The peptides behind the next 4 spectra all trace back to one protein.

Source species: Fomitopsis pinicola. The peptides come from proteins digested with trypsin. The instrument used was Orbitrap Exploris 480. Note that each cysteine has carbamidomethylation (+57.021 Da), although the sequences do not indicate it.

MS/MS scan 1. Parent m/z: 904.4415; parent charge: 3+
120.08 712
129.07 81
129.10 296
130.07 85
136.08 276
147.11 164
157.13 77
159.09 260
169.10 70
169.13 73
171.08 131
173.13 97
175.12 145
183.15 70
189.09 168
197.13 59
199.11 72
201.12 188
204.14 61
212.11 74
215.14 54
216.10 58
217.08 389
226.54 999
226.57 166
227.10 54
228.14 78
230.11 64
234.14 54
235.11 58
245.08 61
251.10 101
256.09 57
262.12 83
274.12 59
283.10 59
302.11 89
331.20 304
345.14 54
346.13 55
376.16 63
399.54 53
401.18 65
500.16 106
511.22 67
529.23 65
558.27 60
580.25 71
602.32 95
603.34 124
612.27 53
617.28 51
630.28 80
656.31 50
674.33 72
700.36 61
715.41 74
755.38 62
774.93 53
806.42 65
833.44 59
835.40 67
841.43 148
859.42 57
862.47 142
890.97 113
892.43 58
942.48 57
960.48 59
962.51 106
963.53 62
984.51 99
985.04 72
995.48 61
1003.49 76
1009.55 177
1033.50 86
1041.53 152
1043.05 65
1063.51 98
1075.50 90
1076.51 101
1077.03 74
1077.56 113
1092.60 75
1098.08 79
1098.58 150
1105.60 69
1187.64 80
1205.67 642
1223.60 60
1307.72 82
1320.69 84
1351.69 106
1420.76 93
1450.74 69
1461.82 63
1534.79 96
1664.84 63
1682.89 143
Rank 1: TDEGNLDWVFNNTPVFFIRDPSK
Conf.: 99%
Other contenders: none
Peak assignments: 147.11 y1 | 234.14 y2 | 331.20 y3 | 602.32 y5 | 715.41 y6 | 862.47 y7 | 1009.55 y8 | 1205.67 y10 | 603.34 y10++ | 1420.76 y12 | 1534.79 y13 | 841.43 y14++ | 890.97 y15++ | 1041.53 y17++ | 1098.08 y18++ | 217.08 b2 | 346.13 b3 | 630.28 b6 | 129.10 y1-H2O | 1187.64 y10-H2O | 1664.84 y14-NH3 | 500.16 b5-NH3 | 612.27 b6-H2O | 189.09 a2 | 376.16 int. FNN | 401.18 int. DWV | 120.08 imm F | 159.09 imm W | 1098.58 y18++ iso1

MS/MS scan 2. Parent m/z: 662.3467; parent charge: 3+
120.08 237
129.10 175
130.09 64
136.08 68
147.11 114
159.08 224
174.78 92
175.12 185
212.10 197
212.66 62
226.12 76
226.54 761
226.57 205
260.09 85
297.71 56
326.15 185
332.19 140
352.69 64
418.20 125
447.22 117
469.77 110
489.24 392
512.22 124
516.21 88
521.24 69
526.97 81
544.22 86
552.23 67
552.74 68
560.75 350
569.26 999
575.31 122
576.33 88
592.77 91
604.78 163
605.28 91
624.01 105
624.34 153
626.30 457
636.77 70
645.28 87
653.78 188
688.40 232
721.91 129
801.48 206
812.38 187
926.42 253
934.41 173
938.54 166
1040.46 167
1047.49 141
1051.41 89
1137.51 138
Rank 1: DGSFHYVQIHLIKDGGAK
Conf.: 99%
Other contenders: none
Peak assignments: 147.11 y1 | 332.19 y4 | 447.22 y5 | 575.31 y6 | 688.40 y7 | 801.48 y8 | 938.54 y9 | 469.77 y9++ | 624.01 y17+++ | 260.09 b3 | 544.22 b5 | 934.41 b8 | 1047.49 b9 | 592.77 b10++ | 129.10 y1-H2O | 130.09 y1-NH3 | 120.08 imm F | 136.08 imm Y | 624.34 y17+++ iso1

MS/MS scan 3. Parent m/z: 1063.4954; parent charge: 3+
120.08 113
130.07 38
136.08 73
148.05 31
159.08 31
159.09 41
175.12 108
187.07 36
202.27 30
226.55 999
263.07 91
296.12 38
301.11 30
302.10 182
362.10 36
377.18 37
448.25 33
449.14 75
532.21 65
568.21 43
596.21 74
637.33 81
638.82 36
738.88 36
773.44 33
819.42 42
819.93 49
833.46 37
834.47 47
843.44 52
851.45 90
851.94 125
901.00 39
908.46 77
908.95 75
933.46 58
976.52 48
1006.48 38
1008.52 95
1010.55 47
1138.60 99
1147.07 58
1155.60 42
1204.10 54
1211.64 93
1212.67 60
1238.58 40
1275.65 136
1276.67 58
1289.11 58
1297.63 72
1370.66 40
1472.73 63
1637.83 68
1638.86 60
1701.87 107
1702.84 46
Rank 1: DADM(ox)FWDYLSLNPESIHQIM(ox)ILFSDR
Conf.: 99%
Other contenders: none
Peak assignments: 175.12 y1 | 377.18 y3 | 637.33 y5 | 1010.55 y8 | 1138.60 y9 | 1275.65 y10 | 1701.87 y14 | 851.45 y14++ | 908.46 y15++ | 1008.52 y17++ | 1204.10 y20++ | 1370.66 y22++ | 187.07 b2 | 302.10 b3 | 449.14 b4 | 596.21 b5 | 976.52 y17-CH4SO++ | 532.21 b5-CH4SO | 159.08 a2 | 568.21 a5 | 120.08 imm F | 136.08 imm Y | 159.09 imm W

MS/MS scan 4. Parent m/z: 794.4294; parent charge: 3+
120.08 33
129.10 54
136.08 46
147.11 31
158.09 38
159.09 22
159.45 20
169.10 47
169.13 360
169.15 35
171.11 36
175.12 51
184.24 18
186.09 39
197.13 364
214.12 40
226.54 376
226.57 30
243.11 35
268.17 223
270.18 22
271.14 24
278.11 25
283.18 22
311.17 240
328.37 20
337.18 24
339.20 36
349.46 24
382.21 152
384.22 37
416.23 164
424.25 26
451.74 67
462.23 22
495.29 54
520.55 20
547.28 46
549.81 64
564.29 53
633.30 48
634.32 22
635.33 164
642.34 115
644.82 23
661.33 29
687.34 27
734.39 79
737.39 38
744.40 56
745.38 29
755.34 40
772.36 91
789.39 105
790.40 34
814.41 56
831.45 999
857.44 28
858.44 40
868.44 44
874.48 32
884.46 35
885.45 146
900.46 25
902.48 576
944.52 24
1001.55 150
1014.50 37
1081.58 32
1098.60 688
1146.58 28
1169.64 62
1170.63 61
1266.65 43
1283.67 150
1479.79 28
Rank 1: LGVNYNQLPVNAPVAPVANFQR
Conf.: 99%
Other contenders: none
Peak assignments: 175.12 y1 | 564.29 y4 | 635.33 y5 | 734.39 y6 | 831.45 y7 | 416.23 y7++ | 451.74 y8++ | 1001.55 y9 | 549.81 y10++ | 1169.64 y11 | 642.34 y12++ | 171.11 b2 | 270.18 b3 | 384.22 b4 | 547.28 b5 | 661.33 b6 | 789.39 b7 | 902.48 b8 | 1098.60 b10 | 1283.67 b12 | 1479.79 b14 | 158.09 y1-NH3 | 814.41 y7-NH3 | 772.36 b7-NH3 | 884.46 b8-H2O | 885.45 b8-NH3 | 1266.65 b12-NH3 | 874.48 a8 | 169.10 int. AP | 169.13 int. PV-CO | 186.09 int. NA | 197.13 int. PV | 214.12 int. VN | 243.11 int. NQ | 268.17 int. APV | 271.14 int. GVN | 278.11 int. NY | 311.17 int. PVN | 339.20 int. QLP | 382.21 int. PVNA | 424.25 int. LPVN | 120.08 imm F | 136.08 imm Y

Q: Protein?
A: Catalase (FOMPIDRAFT_1147363, S8E811, Fomitopsis schrenkii).

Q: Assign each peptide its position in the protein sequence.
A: TDEGNLDWVFNNTPVFFIRDPSK (126-148), DADMFWDYLSLNPESIHQIMILFSDR (166-191), DGSFHYVQIHLIKDGGAK (214-231), LGVNYNQLPVNAPVAPVANFQR (354-375).

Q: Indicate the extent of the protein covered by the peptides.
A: The coverage comes to 89 of 512 residues, or 17%.